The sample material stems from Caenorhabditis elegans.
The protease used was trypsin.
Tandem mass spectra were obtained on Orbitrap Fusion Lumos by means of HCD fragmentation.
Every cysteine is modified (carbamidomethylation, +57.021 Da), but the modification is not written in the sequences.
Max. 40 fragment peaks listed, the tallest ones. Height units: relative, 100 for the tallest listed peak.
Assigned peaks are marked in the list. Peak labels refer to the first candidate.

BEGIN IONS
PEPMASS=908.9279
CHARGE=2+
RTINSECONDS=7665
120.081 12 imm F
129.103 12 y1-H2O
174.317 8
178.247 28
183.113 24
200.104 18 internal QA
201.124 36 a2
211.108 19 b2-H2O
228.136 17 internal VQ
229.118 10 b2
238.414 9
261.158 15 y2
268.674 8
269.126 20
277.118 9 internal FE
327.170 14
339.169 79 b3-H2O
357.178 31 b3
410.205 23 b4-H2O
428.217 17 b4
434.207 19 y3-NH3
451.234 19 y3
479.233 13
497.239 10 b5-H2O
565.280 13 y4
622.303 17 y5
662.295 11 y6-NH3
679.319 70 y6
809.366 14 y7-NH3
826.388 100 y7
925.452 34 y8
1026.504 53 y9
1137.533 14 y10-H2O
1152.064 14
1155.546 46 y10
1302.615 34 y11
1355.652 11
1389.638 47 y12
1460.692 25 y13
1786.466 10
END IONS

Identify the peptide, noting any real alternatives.
EVQASFETVFGGNW[Trp->Kynurenin]NK
Est. probability: 90%
Alternatives: n/a

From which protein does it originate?
Vitellogenin-3 (vit-3, Q9N4J2), residues 684 to 699 (other genes whose proteins hold it: 2).

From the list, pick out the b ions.
b2, b3 and b4.

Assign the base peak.
m/z 826.388: y7, the last 7 residues (FGGNWNK), charge 1+.